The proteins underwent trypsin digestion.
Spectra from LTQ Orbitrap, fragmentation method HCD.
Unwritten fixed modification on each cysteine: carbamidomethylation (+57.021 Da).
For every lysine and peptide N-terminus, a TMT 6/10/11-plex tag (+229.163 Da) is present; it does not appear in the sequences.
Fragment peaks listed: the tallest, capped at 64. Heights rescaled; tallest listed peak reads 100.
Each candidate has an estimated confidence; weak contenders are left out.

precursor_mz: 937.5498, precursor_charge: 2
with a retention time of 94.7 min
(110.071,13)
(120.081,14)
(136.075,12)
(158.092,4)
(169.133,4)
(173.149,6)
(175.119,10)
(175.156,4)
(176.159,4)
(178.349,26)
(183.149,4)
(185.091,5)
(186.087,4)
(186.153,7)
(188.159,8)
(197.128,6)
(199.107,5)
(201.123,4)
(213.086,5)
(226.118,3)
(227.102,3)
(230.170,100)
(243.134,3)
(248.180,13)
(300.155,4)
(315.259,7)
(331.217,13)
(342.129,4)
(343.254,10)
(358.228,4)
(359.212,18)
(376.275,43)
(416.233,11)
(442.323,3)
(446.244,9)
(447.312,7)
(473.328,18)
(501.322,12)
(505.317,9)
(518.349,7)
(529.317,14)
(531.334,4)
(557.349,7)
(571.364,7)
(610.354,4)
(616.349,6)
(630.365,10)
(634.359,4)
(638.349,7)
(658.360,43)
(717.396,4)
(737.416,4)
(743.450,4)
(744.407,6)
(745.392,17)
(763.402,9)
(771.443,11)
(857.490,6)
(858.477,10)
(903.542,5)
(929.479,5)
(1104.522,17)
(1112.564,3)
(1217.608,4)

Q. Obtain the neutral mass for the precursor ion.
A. Take the m/z, subtract 1.00728, multiply what remains by 2, and you get 1873.085 Da.

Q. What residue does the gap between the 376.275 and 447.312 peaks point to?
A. Here the gap is 71.037, a match for alanine (A) with its residue mass of 71.037.

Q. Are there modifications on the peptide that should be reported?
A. Yes, deamidation on Q1.

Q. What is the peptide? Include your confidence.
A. {"Q[+0.9840]SLGELIGTLNAAK": 0.99}

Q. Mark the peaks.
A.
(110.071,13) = ?
(120.081,14) = ?
(136.075,12) = ?
(158.092,4) = ?
(169.133,4) = ?
(173.149,6) = ?
(175.119,10) = ?
(175.156,4) = ?
(176.159,4) = ?
(178.349,26) = ?
(183.149,4) = ?
(185.091,5) = ?
(186.087,4) = ?
(186.153,7) = ?
(188.159,8) = ?
(197.128,6) = ?
(199.107,5) = ?
(201.123,4) = ?
(213.086,5) = ?
(226.118,3) = ?
(227.102,3) = ?
(230.170,100) = tag ion
(243.134,3) = ?
(248.180,13) = ?
(300.155,4) = int LGE
(315.259,7) = ?
(331.217,13) = a1
(342.129,4) = ?
(343.254,10) = ?
(358.228,4) = ?
(359.212,18) = b1
(376.275,43) = y1
(416.233,11) = ?
(442.323,3) = ?
(446.244,9) = b2
(447.312,7) = y2
(473.328,18) = ?
(501.322,12) = y3-NH3
(505.317,9) = ?
(518.349,7) = y3
(529.317,14) = ?
(531.334,4) = a3
(557.349,7) = ?
(571.364,7) = ?
(610.354,4) = ?
(616.349,6) = b4
(630.365,10) = ?
(634.359,4) = ?
(638.349,7) = ?
(658.360,43) = ?
(717.396,4) = a5
(737.416,4) = ?
(743.450,4) = ?
(744.407,6) = ?
(745.392,17) = b5
(763.402,9) = ?
(771.443,11) = ?
(857.490,6) = ?
(858.477,10) = b6
(903.542,5) = y7
(929.479,5) = ?
(1104.522,17) = ?
(1112.564,3) = ?
(1217.608,4) = ?

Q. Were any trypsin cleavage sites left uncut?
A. Count: 0.